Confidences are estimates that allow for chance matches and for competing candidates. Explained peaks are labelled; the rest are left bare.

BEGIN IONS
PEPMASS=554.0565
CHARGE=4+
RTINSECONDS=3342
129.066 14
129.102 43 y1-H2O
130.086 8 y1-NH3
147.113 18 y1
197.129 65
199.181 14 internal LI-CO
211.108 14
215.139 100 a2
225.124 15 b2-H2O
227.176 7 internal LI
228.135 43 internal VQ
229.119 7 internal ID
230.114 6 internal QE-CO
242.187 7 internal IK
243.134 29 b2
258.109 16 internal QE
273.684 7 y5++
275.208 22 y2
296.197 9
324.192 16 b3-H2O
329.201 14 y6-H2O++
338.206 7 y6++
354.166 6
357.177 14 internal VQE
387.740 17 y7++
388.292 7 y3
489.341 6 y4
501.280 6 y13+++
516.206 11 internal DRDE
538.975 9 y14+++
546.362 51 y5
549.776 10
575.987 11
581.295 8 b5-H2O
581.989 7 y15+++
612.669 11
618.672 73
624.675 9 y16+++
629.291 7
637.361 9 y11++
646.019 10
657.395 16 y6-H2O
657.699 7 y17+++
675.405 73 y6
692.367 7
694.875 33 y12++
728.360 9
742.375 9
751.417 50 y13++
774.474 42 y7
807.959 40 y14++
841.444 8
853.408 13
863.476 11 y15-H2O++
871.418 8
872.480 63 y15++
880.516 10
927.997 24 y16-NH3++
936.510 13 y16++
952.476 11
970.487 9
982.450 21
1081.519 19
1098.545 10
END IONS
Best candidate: EIVQELIDRDEVVEGTIKK (very strong)
Molecular formula: C96H165N25O34
Calculated mass: 2212.1951 Da
Mass error: +0.8 ppm
Matched intensity: 71%
Cleavages seen: 14 of 18
Protein: SSU ribosomal protein S1p (SMUL_0798, A0AA86AJX6)
Organism: Sulfurospirillum multivorans

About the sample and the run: Species listed for the study: Sulfurospirillum multivorans and Sulfurospirillum cavolei NBRC 109482. Conditions of this sample: material: cells; extract: crude extract, short SDS gel cleanup. Protein cleavage by trypsin. The instrument in this experiment was Orbitrap Fusion; ions were fragmented by HCD.